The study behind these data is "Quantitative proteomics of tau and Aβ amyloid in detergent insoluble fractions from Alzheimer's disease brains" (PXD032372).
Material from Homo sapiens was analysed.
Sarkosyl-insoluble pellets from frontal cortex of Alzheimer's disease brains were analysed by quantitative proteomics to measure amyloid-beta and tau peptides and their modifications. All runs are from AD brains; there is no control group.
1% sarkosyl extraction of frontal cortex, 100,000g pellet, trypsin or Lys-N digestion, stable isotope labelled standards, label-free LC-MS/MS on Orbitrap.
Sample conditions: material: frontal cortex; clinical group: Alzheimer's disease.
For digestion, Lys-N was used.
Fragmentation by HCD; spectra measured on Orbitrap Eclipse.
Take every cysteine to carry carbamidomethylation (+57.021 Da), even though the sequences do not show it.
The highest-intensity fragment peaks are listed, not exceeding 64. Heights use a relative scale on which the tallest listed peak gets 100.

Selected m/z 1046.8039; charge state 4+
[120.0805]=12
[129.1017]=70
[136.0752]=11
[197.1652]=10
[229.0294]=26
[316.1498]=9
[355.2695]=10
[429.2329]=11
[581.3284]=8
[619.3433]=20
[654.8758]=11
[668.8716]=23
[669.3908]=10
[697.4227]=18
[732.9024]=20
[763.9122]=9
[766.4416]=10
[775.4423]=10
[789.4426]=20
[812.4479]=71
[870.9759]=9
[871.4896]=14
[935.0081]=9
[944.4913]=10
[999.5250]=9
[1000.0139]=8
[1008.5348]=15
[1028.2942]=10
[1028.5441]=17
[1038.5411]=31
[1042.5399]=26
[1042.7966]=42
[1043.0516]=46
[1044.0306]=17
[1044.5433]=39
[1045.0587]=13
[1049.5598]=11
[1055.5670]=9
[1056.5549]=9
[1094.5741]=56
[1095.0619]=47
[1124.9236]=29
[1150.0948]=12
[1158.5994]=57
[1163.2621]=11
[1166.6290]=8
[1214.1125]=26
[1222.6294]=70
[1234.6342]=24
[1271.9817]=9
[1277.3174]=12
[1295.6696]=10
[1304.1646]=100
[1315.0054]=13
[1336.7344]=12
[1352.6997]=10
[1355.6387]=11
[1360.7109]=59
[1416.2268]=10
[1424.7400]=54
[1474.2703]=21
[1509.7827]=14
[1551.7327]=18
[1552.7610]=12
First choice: KLIENVDPEKAVQLYQQTANVFENEERLRQAVELLG (prob. 0.90)
Mods: none
Molecular formula: C184H299N51O60
Error: -1.2 ppm
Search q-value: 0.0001
Taxon: Homo sapiens
Stretches of unproven order: E4-V6, P8-E9, N20-E23, N24-G36
Explained peaks:
m/z 120.0805: imm. F
m/z 136.0752: imm. Y
m/z 355.2695: b3
m/z 581.3284: b5-NH3
m/z 619.3433: b11++
m/z 668.8716: b12++
m/z 697.4227: b6
m/z 732.9024: b13++
m/z 763.9122: y13++
m/z 789.4426: b14++
m/z 812.4479: b7
m/z 870.9759: b15++
m/z 935.0081: b16++
m/z 999.5250: y17-H2O++
m/z 1000.0139: y17-NH3++
m/z 1008.5348: y17++
m/z 1038.5411: b9
m/z 1042.5399: p-NH3++++
m/z 1042.7966: p-NH3++++ isotope
m/z 1043.0516: p-NH3++++ 2nd isotope
m/z 1044.0306: y18++
m/z 1049.5598: b18++
m/z 1094.5741: y19++
m/z 1124.9236: y29+++
m/z 1150.0948: y20-NH3++
m/z 1158.5994: y20++
m/z 1163.2621: y30+++
m/z 1166.6290: b10
m/z 1214.1125: y21-NH3++
m/z 1222.6294: y21++
m/z 1277.3174: y33+++
m/z 1304.1646: y22++
m/z 1315.0054: y34+++
m/z 1336.7344: b12
m/z 1352.6997: y35+++
m/z 1360.7109: y23++
m/z 1416.2268: y24-NH3++
m/z 1424.7400: y24++
m/z 1474.2703: y25++
m/z 1509.7827: y26++